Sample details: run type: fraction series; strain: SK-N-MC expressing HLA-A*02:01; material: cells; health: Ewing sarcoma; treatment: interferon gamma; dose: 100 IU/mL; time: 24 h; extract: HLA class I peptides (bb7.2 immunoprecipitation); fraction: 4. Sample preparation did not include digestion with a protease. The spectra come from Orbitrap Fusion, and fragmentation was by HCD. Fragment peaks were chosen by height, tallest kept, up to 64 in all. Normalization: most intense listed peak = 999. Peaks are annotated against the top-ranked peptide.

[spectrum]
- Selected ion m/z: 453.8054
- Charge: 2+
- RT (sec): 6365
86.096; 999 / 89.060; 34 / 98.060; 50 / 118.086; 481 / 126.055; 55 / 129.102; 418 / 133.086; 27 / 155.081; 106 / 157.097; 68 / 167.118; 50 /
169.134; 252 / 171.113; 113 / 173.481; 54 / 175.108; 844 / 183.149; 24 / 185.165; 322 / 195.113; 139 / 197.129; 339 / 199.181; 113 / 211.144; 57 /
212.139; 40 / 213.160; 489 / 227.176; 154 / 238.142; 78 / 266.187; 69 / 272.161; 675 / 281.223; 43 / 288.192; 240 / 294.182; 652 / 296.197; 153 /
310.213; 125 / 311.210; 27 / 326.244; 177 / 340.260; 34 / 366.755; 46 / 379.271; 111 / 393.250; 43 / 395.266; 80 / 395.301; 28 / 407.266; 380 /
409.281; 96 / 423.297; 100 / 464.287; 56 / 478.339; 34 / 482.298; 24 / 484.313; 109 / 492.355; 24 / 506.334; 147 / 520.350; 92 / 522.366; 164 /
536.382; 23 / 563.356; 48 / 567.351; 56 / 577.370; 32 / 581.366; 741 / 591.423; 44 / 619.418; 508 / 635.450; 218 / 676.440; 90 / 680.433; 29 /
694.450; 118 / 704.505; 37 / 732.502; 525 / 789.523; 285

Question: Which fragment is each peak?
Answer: imm L/I 86.096; y2 175.108; y3 272.161; b7 732.502; y1 118.086; b8 789.523; b6 635.450; b2 227.176; int PVV 296.197; int IPV 310.213; a2 199.181; int LIPV 423.297; int IPVV 409.281; y2-H2O 157.097; y6 567.351; int PVVP 393.250; a7 704.505; b3 340.260; y7 680.433; b5 536.382

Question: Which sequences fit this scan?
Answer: {"LLIPVVPGV": "probable, 95%"}